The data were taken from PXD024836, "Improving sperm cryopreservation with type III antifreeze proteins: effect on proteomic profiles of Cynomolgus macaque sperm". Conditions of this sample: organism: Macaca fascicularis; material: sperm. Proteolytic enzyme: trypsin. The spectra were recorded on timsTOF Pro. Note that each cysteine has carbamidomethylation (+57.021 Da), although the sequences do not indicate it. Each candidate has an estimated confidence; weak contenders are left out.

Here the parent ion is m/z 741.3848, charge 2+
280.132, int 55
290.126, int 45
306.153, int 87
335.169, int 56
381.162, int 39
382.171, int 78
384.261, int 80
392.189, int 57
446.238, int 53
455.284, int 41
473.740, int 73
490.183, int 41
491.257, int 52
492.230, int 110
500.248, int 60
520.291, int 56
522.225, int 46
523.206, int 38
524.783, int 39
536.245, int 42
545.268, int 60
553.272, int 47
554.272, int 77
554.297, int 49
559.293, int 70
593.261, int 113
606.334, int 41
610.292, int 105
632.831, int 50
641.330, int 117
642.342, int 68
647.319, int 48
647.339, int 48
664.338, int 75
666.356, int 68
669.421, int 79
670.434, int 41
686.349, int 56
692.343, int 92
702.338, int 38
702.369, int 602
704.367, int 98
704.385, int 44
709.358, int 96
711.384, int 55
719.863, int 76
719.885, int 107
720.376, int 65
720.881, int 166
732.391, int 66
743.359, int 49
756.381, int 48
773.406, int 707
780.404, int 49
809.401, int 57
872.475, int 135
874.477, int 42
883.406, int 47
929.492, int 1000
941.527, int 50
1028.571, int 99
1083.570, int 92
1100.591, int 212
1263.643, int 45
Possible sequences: {"AFYK(carb)GVAPLWMR": "good"}
Modified residues: carbamylation on K4
Mass error: -6.7 ppm
Backbone bonds with an ion: 8 of 11
Neutral mass: 1480.755 Da
Identified fragments:
306.153 → y2
492.230 → y3
702.369 → y5
773.406 → y6
872.475 → y7
929.492 → y8
1100.591 → y9
1263.643 → y10
382.171 → b3
553.272 → b4
610.292 → b5
709.358 → b6
780.404 → b7
756.381 → y6-NH3
1083.570 → y9-NH3
536.245 → b4-NH3
593.261 → b5-NH3
335.169 → YK(carb) internal
392.189 → YK(carb)G internal
491.257 → YK(carb)GV internal